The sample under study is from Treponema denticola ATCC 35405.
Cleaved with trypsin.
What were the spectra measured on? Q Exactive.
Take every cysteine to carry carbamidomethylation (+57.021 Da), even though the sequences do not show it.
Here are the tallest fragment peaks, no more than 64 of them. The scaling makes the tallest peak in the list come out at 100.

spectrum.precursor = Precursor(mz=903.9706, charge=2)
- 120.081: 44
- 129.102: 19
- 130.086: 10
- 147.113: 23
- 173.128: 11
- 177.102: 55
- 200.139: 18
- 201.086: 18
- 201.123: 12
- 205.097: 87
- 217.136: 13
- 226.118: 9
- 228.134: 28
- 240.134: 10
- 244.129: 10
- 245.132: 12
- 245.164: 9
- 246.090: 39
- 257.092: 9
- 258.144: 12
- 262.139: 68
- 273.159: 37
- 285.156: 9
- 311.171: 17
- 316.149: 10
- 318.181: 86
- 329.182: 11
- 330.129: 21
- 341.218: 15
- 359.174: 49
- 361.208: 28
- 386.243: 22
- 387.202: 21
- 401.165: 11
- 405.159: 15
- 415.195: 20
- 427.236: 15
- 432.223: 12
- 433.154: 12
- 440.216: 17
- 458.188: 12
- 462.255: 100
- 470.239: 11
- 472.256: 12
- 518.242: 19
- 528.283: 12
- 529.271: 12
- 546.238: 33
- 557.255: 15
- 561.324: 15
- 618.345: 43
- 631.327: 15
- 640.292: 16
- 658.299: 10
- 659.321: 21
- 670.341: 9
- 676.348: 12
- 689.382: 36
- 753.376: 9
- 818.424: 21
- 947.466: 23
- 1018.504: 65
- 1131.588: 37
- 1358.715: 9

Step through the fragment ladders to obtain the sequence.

Since the precursor at m/z 903.9706 has charge 2+, its neutral mass is 1805.927 Da.

Starting from water plus a proton (19.018), the y series reads from the C-terminus:
y1 147.113: +128.095 = K
y2 262.139: +115.026 = D
y3 361.208: +99.069 = V
y4 462.255: +101.047 = T
y5 561.324: +99.069 = V
y6 618.345: +57.021 = G
y7 689.382: +71.037 = A
y8 818.424: +129.042 = E
y9 947.466: +129.042 = E
y10 1018.504: +71.038 = A
y11 1131.588: +113.084 = L/I
y13 1358.715: +227.127 = a gap consistent with A + R, or L/I + N, or Q + V
Mass difference, last y ion to MH+: 448.22 = residues not identified by this step

b series, read from the N-terminus, starting from a proton (1.007):
b2 205.097: +204.090 = a gap consistent with F + G
b3 318.181: +113.084 = L/I
b ion 676.348: +358.167 = residues not identified by this step

The complement of y 1358.715 lies 131.05 from b 318.181: M

So far the sequence reads [204.090 Da]LM[227.127 Da]LAEEAGVTVDK, with masses in place of the unread parts. Any L could be I.

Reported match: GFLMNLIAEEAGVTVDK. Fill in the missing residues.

- GF: calculated 204.090, observed 204.090
- NL: calculated 227.127, observed 227.127
Its calculated mass is 1805.923 Da, and the precursor gives 1805.927.

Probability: 0.99
Identified fragments:
- 120.08: immonium F
- 129.10: y1-H2O
- 130.09: y1-NH3
- 147.11: y1
- 173.13: VT-CO internal
- 177.10: a2
- 200.14: NL-CO internal
- 201.09: AE internal
- 201.12: VT internal
- 205.10: b2
- 217.14: LM-CO internal
- 228.13: NL internal
- 240.13: GVT-H2O internal
- 244.13: y2-H2O
- 245.13: LM internal
- 246.09: MN internal
- 258.14: GVT internal
- 262.14: y2
- 316.15: TVD internal
- 318.18: b3
- 329.18: AGVT internal
- 330.13: AEE internal
- 341.22: NLI internal
- 359.17: LMN internal
- 361.21: y3
- 401.17: AEEA internal
- 462.26: y4
- 472.26: LMNL internal
- 546.24: b5-NH3
- 561.32: y5
- 618.35: y6
- 659.32: b6-NH3
- 676.35: b6
- 689.38: y7
- 818.42: y8
- 947.47: y9
- 1018.50: y10
- 1131.59: y11
- 1358.72: y13